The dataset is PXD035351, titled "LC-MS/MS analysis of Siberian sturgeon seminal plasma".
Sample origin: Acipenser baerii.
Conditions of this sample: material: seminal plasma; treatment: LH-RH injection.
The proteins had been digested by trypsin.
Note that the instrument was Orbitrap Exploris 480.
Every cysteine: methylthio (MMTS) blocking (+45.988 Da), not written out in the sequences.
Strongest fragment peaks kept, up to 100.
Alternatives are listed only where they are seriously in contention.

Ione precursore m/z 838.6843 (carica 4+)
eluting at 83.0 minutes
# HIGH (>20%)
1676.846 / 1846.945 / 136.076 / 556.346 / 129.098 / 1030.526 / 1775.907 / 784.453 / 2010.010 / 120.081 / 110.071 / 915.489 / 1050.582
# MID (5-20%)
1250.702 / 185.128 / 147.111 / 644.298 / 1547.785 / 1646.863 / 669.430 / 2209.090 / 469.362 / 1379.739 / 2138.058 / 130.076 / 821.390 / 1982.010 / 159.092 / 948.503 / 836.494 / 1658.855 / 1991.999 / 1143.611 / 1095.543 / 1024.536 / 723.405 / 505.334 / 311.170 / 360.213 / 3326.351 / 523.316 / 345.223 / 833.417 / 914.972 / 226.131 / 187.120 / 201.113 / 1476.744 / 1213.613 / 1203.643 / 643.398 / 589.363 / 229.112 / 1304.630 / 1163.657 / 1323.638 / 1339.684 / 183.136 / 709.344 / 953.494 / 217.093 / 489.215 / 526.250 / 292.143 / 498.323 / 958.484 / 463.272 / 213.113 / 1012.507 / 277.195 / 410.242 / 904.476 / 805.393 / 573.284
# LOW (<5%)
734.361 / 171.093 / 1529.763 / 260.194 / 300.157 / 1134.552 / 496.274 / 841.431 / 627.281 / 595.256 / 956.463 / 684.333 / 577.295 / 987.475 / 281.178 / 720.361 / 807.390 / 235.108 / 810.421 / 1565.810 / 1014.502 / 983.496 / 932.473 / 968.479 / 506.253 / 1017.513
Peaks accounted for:
1846.945	b18
136.076	immonium Y
556.346	y5
1030.526	y9
1775.907	b17
784.453	y7
2010.010	b19
110.071	immonium H
915.489	y8
185.128	internal LA
147.111	y1
644.298	b7
1547.785	b15
1646.863	b16
669.430	y6
2209.090	b21
2138.058	b20
1982.010	a19
159.092	immonium W
1991.999	b19-H2O
1143.611	y10
1024.536	b11
311.170	internal PVN
914.972	b18-H2O²⁺
1476.744	b14
1339.684	b13
953.494	b10
1012.507	y9-H2O
1529.763	b15-H2O
300.157	internal AVE
627.281	b7-NH3
235.108	internal AY
Likeliest peptide: GASDNKAPVLAW[+15.9949]IHAVEAYQALDMDLPVNVK, 0.70
Observed mass: 3350.708 Da